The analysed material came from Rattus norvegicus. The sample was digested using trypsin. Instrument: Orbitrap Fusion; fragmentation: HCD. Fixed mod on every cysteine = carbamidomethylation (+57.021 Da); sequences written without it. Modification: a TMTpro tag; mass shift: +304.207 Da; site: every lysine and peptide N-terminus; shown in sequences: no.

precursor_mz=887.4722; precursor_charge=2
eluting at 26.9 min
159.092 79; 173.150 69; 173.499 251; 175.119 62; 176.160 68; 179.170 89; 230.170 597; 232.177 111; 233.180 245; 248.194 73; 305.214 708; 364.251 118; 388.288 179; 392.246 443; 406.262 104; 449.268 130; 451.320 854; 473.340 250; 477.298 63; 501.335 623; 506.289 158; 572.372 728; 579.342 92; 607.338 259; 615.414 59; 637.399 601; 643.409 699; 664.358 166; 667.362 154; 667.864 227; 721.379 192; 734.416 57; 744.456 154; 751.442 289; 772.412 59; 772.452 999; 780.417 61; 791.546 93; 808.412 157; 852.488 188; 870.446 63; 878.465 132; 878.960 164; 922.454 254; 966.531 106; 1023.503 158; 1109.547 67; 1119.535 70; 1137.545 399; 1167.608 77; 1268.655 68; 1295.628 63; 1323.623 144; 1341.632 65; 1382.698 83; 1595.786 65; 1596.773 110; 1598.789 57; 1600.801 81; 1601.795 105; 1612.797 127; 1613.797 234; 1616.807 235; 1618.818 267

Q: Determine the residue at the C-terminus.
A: Lysine, written K.

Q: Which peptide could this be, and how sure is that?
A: SGGTGGSNTNWK (99%)

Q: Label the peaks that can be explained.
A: [(159.09, "immonium W"), (305.21, "tag ion"), (364.25, "a1+"), (392.25, "b1+"), (449.27, "b2+"), (451.32, "y1+"), (506.29, "b3+"), (579.34, "a4+"), (607.34, "b4+"), (637.40, "y2+"), (664.36, "b5+"), (721.38, "b6+"), (734.42, "y3-NH3+"), (751.44, "y3+"), (780.42, "a7+"), (808.41, "b7+"), (852.49, "y4+"), (878.47, "precursor-H2O++"), (878.96, "precursor-NH3++"), (922.45, "b8+"), (966.53, "y5+"), (1023.50, "b9+"), (1109.55, "a10+"), (1119.54, "b10-H2O+"), (1137.55, "b10+"), (1167.61, "y8+"), (1268.66, "y9+"), (1295.63, "a11+"), (1323.62, "b11+"), (1382.70, "y11+")]